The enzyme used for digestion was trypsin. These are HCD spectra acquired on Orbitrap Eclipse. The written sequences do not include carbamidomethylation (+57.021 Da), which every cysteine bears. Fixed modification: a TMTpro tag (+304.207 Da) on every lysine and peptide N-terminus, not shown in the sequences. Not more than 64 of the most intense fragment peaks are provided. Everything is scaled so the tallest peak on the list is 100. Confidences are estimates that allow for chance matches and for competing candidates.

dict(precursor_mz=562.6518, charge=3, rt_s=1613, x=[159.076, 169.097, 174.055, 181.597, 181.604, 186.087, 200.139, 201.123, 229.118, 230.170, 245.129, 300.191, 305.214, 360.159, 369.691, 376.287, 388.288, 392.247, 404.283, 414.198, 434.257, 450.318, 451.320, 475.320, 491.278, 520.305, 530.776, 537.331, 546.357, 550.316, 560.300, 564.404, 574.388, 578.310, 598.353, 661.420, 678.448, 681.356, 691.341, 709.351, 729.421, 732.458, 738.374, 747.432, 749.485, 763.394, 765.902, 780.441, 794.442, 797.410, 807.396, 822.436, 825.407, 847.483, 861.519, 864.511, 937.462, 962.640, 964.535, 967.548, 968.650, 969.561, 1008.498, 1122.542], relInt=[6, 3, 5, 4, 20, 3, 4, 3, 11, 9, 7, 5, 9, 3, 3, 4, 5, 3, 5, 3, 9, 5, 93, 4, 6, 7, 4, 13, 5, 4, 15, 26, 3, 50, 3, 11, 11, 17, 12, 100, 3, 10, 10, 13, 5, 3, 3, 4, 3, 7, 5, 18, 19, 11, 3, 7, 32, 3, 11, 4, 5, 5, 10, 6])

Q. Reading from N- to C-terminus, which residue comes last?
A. Lysine, K.

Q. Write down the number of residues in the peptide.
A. The peptide is 10 residues long.

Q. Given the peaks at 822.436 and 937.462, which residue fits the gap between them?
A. gap=115.026; residue=aspartate (D); residue mass=115.027

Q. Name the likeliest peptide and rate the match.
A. EGSMIDANLK
Confidence: very high, 99%

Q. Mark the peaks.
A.
451.320: y1
564.404: y2
678.448: y3
749.485: y4
864.511: y5
434.257: b1
491.278: b2
578.310: b3
709.351: b4
822.436: b5
937.462: b6
1008.498: b7
1122.542: b8
661.420: y3-NH3
732.458: y4-NH3
847.483: y5-NH3
560.300: b3-H2O
691.341: b4-H2O
550.316: a3
681.356: a4
794.442: a5
186.087: AN internal
201.123: ID-CO internal
229.118: ID internal
360.159: MID internal
414.198: IDAN internal
305.214: whole tag

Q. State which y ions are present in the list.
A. y1, y2, y3, y4 and y5.

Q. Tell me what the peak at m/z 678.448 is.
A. You are looking at y3 at m/z 678.448, which corresponds to the last 3 residues (NLK), charge 1+.